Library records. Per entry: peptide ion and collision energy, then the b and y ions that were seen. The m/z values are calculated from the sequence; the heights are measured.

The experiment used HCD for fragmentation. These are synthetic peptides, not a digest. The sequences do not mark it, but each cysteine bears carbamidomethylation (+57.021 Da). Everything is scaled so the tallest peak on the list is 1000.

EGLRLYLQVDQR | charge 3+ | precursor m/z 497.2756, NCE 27
* 175.119 60 y1
* 187.071 10 b2
* 259.140 90 y4²⁺
* 303.178 910 y2
* 323.169 50 y5²⁺
* 366.706 50 b6²⁺
* 379.711 40 y6²⁺
* 418.204 580 y3
* 423.248 50 b7²⁺
* 456.257 30 b4
* 487.277 50 b8²⁺
* 517.273 1000 y4
* 569.341 60 b5
* 595.836 40 y9²⁺
* 645.331 800 y5
* 652.378 60 y10²⁺
* 680.888 80 y11²⁺
* 732.404 370 b6
* 758.416 160 y6
* 845.488 300 b7
* 921.479 10 y7
* 973.547 140 b8

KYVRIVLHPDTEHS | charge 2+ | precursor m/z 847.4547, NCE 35
* 243.109 810 y2
* 372.151 100 y3
* 391.234 20 b3
* 473.199 210 y4
* 505.319 200 b8²⁺
* 547.335 130 b4
* 553.845 30 b9²⁺
* 588.226 70 y5
* 611.359 240 b10²⁺
* 660.419 50 b5
* 661.883 100 b11²⁺
* 685.279 700 y6
* 726.404 280 b12²⁺
* 759.488 150 b6
* 794.933 230 b13²⁺
* 822.338 90 y7
* 872.572 310 b7
* 935.422 30 y8
* 1009.631 1000 b8
* 1034.490 20 y9
* 1147.574 20 y10
* 1221.710 230 b10
* 1451.801 130 b12

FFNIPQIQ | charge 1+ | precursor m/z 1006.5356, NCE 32
* 147.076 70 y1
* 260.160 260 y2
* 295.144 270 b2
* 388.219 50 y3
* 409.187 560 b3
* 485.272 1000 y4
* 522.271 60 b4
* 598.356 30 y5
* 747.382 50 b6
* 860.466 30 b7

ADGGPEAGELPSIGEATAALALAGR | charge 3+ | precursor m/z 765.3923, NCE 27
* 175.119 120 y1
* 187.071 230 b2
* 232.140 350 y2
* 303.178 410 y3
* 416.262 710 y4
* 487.299 900 y5
* 527.210 150 b6
* 598.247 340 b7
* 600.383 770 y6
* 671.420 1000 y7
* 699.391 350 y15²⁺
* 742.457 660 y8
* 784.311 440 b9
* 843.505 700 y9
* 897.395 880 b10
* 914.542 380 y10
* 1081.480 140 b12
* 1100.606 430 y12
* 1194.564 300 b13
* 1251.585 190 b14

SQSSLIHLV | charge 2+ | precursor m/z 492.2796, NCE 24
* 118.086 20 y1
* 216.098 680 b2
* 231.170 30 y2
* 303.130 80 b3
* 368.229 150 y3
* 377.198 30 b7²⁺
* 433.740 60 b8²⁺
* 448.764 30 y8²⁺
* 481.313 100 y4
* 503.246 20 b5
* 594.397 60 y5
* 681.429 180 y6
* 753.389 30 b7
* 768.461 1000 y7
* 866.473 20 b8

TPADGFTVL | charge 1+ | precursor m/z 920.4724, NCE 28
* 199.108 161 b2
* 231.170 23 y2
* 270.145 161 b3
* 332.218 46 y3
* 385.172 621 b4
* 442.193 402 b5
* 479.286 23 y4
* 589.262 1000 b6
* 651.335 46 y6
* 690.309 782 b7
* 722.372 23 y7
* 789.378 793 b8
* 819.425 218 y8

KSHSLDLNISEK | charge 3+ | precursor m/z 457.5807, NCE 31
* 147.113 530 y1
* 177.100 50 b3²⁺
* 216.134 40 b2
* 220.616 70 b4²⁺
* 238.639 40 y4²⁺
* 276.155 160 y2
* 277.158 110 b5²⁺
* 334.672 540 b6²⁺
* 352.203 40 y6²⁺
* 353.193 150 b3
* 363.187 1000 y3
* 391.214 180 b7²⁺
* 440.225 290 b4
* 448.235 170 b8²⁺
* 476.271 580 y4
* 553.309 80 b5
* 590.314 700 y5
* 612.815 50 b11²⁺
* 621.820 50 y11²⁺
* 668.336 480 b6
* 703.398 250 y6
* 781.420 150 b7
* 818.425 340 y7
* 895.463 180 b8
* 931.509 30 y8
* 1018.542 30 y9

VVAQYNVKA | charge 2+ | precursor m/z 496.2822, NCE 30
* 199.144 400 b2
* 218.150 100 y2
* 270.181 40 b3
* 317.218 20 y3
* 361.695 10 y6²⁺
* 397.214 30 y7²⁺
* 431.261 60 y4
* 446.748 30 y8²⁺
* 594.325 190 y5
* 675.346 30 b6
* 722.383 120 y6
* 793.420 1000 y7
* 892.489 160 y8

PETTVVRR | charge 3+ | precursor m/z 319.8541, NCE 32
* 175.119 1000 y1
* 227.103 100 b2
* 265.182 150 y4²⁺
* 315.706 280 y5²⁺
* 366.230 640 y6²⁺
* 430.288 150 y3
* 430.751 670 y7²⁺
* 529.357 140 y4
* 630.405 90 y5

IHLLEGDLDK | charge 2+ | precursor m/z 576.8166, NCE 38
* 147.113 210 y1
* 251.150 1000 b2
* 262.140 270 y2
* 364.234 370 b3
* 375.224 220 y3
* 477.318 20 b4
* 490.251 40 y4
* 520.275 160 y9²⁺
* 547.272 180 y5
* 606.361 20 b5
* 676.315 130 y6
* 778.409 60 b7
* 789.399 220 y7
* 902.483 230 y8
* 1039.542 10 y9

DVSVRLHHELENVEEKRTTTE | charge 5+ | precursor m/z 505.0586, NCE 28
* 148.060 1000 y1
* 215.103 428 b2
* 368.203 143 y6²⁺
* 432.725 428 y7²⁺
* 497.246 286 y8²⁺
* 537.278 143 b9²⁺
* 546.780 286 y9²⁺
* 572.280 857 y14³⁺
* 593.820 143 b10²⁺
* 603.802 428 y10²⁺
* 658.341 286 b11²⁺
* 668.323 286 y11²⁺
* 715.363 286 b12²⁺
* 724.865 286 y12²⁺
* 789.386 286 y13²⁺

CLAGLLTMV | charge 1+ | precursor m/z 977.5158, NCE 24
* 345.159 90 b3
* 402.181 190 b4
* 463.258 60 y4
* 515.265 960 b5
* 628.349 1000 b6
* 633.364 120 y6
* 704.401 140 y7
* 729.396 900 b7
* 860.437 570 b8